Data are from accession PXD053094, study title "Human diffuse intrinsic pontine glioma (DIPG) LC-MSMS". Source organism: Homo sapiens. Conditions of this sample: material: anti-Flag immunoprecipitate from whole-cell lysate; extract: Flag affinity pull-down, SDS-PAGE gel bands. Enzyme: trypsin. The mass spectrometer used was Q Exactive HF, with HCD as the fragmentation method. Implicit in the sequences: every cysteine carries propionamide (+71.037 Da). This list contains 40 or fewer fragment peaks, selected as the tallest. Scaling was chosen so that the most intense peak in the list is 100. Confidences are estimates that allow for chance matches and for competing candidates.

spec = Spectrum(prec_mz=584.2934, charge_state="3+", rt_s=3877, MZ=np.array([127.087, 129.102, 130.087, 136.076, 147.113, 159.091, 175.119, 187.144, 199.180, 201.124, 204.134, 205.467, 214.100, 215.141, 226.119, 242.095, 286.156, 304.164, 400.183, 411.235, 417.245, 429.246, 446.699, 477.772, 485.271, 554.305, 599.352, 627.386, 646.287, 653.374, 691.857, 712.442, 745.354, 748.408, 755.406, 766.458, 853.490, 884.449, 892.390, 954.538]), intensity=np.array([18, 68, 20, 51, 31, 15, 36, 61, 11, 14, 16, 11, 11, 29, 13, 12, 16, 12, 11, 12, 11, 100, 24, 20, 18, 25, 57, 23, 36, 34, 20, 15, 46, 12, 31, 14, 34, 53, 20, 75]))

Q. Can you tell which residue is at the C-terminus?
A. K, that is, lysine.

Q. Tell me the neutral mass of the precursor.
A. The value is 1749.858 Da, the product of (m/z − 1.00728) and 3.

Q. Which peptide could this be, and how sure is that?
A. KDCEVVM[Oxidation]M[Oxidation]IGLPGAGK (0.99)

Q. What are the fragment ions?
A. 429.246 = y5, 129.102 = y1-18, 599.352 = y7, 745.354 = b6, 646.287 = b5, 147.113 = y1, 446.699 = b7(2+), 892.390 = b7, 130.087 = y1-17, 204.134 = y2, 712.442 = y8, 226.119 = b2-18

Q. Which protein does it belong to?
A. Heterogeneous nuclear ribonucleoprotein U (HNRNPU, Q00839), residues 495 to 510.

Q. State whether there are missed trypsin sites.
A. 1 (after K1).

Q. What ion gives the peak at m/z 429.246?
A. m/z 429.246 is y5: the last 5 residues (PGAGK), charge 1+.

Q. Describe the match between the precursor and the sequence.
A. The deviation from the calculated m/z of 584.2894 is +6.9 ppm.